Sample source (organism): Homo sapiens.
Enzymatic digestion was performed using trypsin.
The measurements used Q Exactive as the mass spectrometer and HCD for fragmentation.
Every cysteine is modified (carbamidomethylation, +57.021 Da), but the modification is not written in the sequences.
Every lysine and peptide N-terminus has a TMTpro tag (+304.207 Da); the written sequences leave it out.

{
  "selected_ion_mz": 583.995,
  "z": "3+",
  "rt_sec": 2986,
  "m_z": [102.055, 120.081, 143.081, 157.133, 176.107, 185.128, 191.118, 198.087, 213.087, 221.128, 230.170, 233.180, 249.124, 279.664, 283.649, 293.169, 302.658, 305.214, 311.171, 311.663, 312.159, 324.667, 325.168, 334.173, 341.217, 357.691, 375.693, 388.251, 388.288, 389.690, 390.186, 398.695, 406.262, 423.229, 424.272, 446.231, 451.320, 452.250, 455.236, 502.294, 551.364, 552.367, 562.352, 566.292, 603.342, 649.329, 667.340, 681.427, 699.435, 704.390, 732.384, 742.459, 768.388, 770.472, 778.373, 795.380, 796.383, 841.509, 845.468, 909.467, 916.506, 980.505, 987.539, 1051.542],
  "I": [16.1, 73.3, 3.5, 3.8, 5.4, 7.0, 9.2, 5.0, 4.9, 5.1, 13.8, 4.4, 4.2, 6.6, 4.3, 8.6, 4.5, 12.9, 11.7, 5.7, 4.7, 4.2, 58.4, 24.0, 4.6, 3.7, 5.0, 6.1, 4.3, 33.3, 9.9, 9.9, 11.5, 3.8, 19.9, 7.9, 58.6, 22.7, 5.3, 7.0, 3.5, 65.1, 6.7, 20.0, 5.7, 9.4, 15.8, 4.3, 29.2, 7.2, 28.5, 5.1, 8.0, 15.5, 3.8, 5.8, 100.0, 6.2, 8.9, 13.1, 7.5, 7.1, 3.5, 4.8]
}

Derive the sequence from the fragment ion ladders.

The precursor ion at m/z 583.995 carries charge 3+, so its neutral mass is 1748.963 Da.

Reading from the C-terminal end, the y series starts at water plus a proton (19.018):
y1 451.320: +432.302 = K(+304.21)
y2 552.367: +101.047 = T
y3 699.435: +147.068 = F
y4 770.472: +71.037 = A
y5 841.509: +71.037 = A
Step from the final y ion to the whole peptide (MH+): 908.46 = a stretch of undetermined residues

b series, N-terminal end first, starting from the mass of a proton (1.007):
b1 452.250: +451.243 = M(+15.99) with the terminal +304.21
b2 566.292: +114.042 = N
b3 667.340: +101.048 = T
b4 796.383: +129.043 = E
b5 909.467: +113.084 = L/I
b6 980.505: +71.038 = A
b7 1051.542: +71.037 = A
Between the last b ion and the whole peptide (MH+ - H2O): 680.42 = a stretch of undetermined residues

Answer: the peptide is M(ox)NTELAAFTK, with calculated mass 1748.963 Da. The mass differences alone cannot distinguish L from I.

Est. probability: 0.99
Interpreted peaks: E immonium = 102.06, F immonium = 120.08, int AA = 143.08, int LA-CO = 157.13, int LA = 185.13, int FT-CO = 221.13, int FT = 249.12, tag ion = 305.21, y3-H2O++ = 341.22, y1 = 451.32, b1 = 452.25, b2-CH4SO = 502.29, y2 = 552.37, b2 = 566.29, b3-CH4SO = 603.34, b3-H2O = 649.33, b3 = 667.34, y3-H2O = 681.43, y3 = 699.44, b4-CH4SO = 732.38, a4 = 768.39, y4 = 770.47, b4-H2O = 778.37, b4 = 796.38, y5 = 841.51, b5-CH4SO = 845.47, b5 = 909.47, b6-CH4SO = 916.51, b6 = 980.51, b7-CH4SO = 987.54, b7 = 1051.54